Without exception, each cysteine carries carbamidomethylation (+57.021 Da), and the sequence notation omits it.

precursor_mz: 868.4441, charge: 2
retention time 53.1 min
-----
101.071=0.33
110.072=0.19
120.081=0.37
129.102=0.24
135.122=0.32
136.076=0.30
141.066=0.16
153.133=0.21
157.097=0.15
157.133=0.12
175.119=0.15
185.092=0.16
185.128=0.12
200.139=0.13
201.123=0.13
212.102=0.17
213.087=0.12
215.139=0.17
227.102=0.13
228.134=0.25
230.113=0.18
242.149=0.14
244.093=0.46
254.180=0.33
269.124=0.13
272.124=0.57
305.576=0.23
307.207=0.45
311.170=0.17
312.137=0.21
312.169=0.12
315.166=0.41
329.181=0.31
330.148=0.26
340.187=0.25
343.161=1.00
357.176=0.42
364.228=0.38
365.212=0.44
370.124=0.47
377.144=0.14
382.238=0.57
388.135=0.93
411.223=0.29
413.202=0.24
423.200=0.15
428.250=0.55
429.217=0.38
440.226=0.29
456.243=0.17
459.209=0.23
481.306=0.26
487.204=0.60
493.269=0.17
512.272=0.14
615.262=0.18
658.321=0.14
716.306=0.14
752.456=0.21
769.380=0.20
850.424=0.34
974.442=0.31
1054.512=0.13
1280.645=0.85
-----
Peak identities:
120.081 → immonium F
129.102 → a2
135.122 → y1-H2O
153.133 → y1
157.097 → b2
244.093 → int(GDA)
272.124 → b3
307.207 → y3
315.166 → a4
343.161 → b4
357.176 → int(GDAI)
413.202 → int(PSVE)
428.250 → a5
456.243 → b5
493.269 → y5
512.272 → int(PSVEV)
769.380 → y7
850.424 → b9-H2O
1280.645 → y12
Match: VGDAIPSVEVFEGEPGK[+6.0201] [0.98]
Modifications: a heavy SILAC label on K17
Formula: C71[13C]6H120N18O27
Bonds covered: 8 of 16
Measured neutral mass: 1734.874 Da
Stretches of unproven order: V1-G2, P6-V10, F11-E12, G13-E14, P15-G16

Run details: Organism(s): Mus musculus. Experimental condition: treatment: pulsed SILAC heavy lysine diet. Proteins were proteolysed with trypsin. Fragmentation: HCD.